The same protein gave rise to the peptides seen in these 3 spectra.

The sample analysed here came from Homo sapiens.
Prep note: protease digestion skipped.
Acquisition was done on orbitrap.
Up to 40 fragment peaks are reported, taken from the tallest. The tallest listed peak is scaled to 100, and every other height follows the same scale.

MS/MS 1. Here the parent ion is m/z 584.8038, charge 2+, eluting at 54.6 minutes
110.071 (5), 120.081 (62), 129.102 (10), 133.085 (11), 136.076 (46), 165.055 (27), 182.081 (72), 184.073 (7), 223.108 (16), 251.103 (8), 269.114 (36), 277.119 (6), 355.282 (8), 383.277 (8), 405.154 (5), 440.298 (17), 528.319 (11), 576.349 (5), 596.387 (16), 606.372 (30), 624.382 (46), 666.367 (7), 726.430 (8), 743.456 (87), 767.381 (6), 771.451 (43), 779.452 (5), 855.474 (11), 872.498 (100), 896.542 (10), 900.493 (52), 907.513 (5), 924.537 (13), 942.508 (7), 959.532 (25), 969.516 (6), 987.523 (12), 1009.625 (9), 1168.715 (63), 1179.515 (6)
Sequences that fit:
* RLLGPSFESY, confident, 99%
Peaks accounted for: imm F 120.081, imm Y 136.076, y1 182.081, y2-H2O 251.103, y2 269.114, FE internal 277.119, a3 355.282, b3 383.277, b4 440.298, a6 596.387, b6-H2O 606.372, b6 624.382, a7 743.456, b7 771.451, a8 872.498, b8 900.493, a9 959.532, b9-H2O 969.516, b9 987.523

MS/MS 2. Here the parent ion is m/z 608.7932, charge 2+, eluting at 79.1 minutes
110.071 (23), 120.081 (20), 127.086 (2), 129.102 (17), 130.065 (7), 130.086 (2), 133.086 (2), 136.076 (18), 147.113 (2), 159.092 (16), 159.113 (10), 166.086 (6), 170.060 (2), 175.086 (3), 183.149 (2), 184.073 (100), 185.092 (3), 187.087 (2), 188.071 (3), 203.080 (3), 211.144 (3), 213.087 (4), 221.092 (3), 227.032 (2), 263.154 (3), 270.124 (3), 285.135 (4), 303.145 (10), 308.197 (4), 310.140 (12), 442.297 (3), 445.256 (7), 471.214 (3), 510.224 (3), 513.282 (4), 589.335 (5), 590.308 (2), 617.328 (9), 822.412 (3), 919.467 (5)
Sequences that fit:
* [Gln->pyro-Glu]-QWPPDPPLHF, confident, 99%
Peaks accounted for: imm H 110.071, imm F 120.081, imm W 159.092, y1 166.086, a2 270.124, y2-H2O 285.135, y2 303.145, PPL internal 308.197, PPD internal 310.140, PPLH internal 445.256, y4 513.282, PPDPPL internal 617.328, y7 822.412, y8 919.467

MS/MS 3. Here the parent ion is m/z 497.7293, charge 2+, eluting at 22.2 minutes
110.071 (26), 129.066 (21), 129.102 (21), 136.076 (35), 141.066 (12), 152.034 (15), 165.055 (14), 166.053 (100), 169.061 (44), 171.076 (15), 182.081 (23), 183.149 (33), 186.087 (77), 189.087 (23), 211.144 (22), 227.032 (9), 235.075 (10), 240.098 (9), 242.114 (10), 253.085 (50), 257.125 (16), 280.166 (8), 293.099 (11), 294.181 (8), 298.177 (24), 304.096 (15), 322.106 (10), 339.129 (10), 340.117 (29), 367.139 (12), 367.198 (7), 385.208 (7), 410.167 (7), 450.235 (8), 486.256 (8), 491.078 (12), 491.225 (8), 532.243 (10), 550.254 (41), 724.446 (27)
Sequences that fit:
* GQASTPLSSM[Oxidation], confident, 99%
Peaks accounted for: y1 166.053, b2-NH3 169.061, PL-CO internal 183.149, b2 186.087, y2-CH4SO 189.087, PL internal 211.144, y2-H2O 235.075, b3-NH3 240.098, y2 253.085, b3 257.125, PLS-H2O internal 280.166, PLS internal 298.177, y3-H2O 322.106, y3 340.117, PLSS internal 385.208, y5-CH4SO 486.256, y5-H2O 532.243, y5 550.254

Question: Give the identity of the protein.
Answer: Endothelial PAS domain-containing protein 1 (EPAS1, Q99814).

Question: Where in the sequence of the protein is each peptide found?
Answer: GQASTPLSSM (622-631), QWPPDPPLHF (638-647), RLLGPSFESY (825-834).

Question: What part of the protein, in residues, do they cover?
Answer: Out of 870 residues, 30; that is 3%.